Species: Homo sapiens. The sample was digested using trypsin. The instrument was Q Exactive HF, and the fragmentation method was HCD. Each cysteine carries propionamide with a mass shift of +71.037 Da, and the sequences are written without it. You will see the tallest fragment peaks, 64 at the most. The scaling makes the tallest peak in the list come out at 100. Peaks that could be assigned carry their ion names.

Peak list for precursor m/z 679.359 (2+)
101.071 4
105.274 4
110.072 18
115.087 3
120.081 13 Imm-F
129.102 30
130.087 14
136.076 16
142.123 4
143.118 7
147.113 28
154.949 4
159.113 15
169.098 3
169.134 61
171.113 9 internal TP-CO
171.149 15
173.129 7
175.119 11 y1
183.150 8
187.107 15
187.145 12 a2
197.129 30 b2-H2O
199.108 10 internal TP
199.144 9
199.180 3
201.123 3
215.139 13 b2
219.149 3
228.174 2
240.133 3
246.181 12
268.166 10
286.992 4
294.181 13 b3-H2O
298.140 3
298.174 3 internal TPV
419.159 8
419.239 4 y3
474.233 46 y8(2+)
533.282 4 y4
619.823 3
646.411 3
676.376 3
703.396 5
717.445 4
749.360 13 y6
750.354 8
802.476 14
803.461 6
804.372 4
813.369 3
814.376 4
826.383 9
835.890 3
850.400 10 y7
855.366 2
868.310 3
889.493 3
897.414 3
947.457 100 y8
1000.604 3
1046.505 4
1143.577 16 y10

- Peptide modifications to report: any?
  No modifications to list.

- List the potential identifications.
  {"ITPVPTSENPFR": "99%"}

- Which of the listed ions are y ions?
  y1, y3, y4, y6, y7, y8 and y10.

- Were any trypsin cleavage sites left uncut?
  It has none.

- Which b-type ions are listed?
  b2.